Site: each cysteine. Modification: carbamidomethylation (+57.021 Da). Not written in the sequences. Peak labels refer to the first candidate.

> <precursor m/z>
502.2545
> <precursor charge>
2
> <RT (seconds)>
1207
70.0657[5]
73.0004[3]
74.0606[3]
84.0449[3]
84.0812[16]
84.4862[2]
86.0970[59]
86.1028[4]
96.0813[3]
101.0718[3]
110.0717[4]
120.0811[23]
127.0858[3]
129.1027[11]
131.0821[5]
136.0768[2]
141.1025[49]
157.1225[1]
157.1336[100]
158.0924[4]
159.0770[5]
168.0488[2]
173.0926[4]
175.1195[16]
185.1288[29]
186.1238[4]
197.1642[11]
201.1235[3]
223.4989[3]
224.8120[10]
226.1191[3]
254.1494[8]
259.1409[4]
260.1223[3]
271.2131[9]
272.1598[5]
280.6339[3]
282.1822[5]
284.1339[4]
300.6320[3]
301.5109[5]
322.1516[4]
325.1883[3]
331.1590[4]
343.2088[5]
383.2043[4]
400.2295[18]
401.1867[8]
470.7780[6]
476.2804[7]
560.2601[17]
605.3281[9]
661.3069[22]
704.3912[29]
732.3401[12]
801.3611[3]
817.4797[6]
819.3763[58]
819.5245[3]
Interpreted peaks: y1 +R 175.1195; y3 +PA 343.2088; y4 +G 400.2295; y5 +C 560.2601; y5++ 280.6339; y6++ +T 331.1590; y7 +A 732.3401; y8 +S 819.3763; b2 +AI 185.1288; b3 +S 272.1598; y1-NH3 158.0924; y4-NH3 383.2043; y6-H2O++ 322.1516; y8-H2O 801.3611; y8-H2O++ 401.1867; b3-H2O 254.1494; b4-H2O 325.1883; a2 157.1336; SA-CO internal 131.0821; SA internal 159.0770; AT internal 173.0926; IS internal 201.1235; GPA internal 226.1191; SAT internal 260.1223; imm(P) 70.0657; imm(T) 74.0606; imm(L/I) 86.0970
Peptide candidates:
#1 AISATCGPAR (confidence 99%)
PTMs: only the fixed ones
Elemental formula: C40H70N14O14S
Theoretical neutral mass: 1002.4917 Da
Precursor mass error: +2.8 ppm
Matched intensity: 59%
Bond coverage: 7 of 9
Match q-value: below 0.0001
Observed mass: 1002.494 Da
Order taken from the database: A1-I2, P8-A9

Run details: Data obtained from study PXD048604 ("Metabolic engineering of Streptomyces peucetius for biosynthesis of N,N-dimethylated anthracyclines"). Organism(s): Streptomyces peucetius subsp. caesius. The enzyme used for digestion was trypsin. Mass spectrometer: Q Exactive HF. Fragmentation method: HCD.